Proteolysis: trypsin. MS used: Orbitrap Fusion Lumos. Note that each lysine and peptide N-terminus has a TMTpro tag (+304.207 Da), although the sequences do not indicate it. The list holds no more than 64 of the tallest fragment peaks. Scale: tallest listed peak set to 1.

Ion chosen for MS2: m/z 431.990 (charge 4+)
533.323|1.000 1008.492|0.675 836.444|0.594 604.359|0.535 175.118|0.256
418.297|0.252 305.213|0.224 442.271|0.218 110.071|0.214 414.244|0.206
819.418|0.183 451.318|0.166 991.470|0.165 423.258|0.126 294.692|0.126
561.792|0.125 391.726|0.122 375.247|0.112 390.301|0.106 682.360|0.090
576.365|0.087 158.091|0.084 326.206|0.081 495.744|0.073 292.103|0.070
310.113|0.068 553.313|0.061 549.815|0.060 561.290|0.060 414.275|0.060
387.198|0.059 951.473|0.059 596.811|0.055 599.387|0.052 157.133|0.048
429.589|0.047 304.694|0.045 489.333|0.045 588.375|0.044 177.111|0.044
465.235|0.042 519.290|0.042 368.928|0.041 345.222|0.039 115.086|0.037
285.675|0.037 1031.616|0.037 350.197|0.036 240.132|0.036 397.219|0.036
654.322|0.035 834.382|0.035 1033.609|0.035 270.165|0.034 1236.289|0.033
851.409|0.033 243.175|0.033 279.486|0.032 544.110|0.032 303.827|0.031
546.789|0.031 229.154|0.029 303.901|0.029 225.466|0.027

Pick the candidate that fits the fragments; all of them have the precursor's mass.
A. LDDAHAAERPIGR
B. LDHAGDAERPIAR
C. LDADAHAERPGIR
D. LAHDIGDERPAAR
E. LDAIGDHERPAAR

The answer is E, LDAIGDHERPAAR. Count the b and y ions that match: 7 for A, 5 for B, 9 for C, 7 for D and 14 for E.

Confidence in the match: almost certain, 99%
Peak labels:
Imm-H	110.071
y1-NH3+	158.091
y1+	175.118
internal PAA	240.132
y7+++	279.486
y5++	285.675
whole tag	305.213
internal GDH	310.113
y6++	350.197
a1+	390.301
y4-NH3+	397.219
y4+	414.244
b1+	418.297
y9-H2O++	495.744
b2+	533.323
y5-NH3+	553.313
y10++	561.290
a3+	576.365
y11++	596.811
b3+	604.359
y12++	654.322
y6-NH3+	682.360
y7-NH3+	819.418
y7+	836.444
y8+	951.473
y9-NH3+	991.470
y9+	1008.492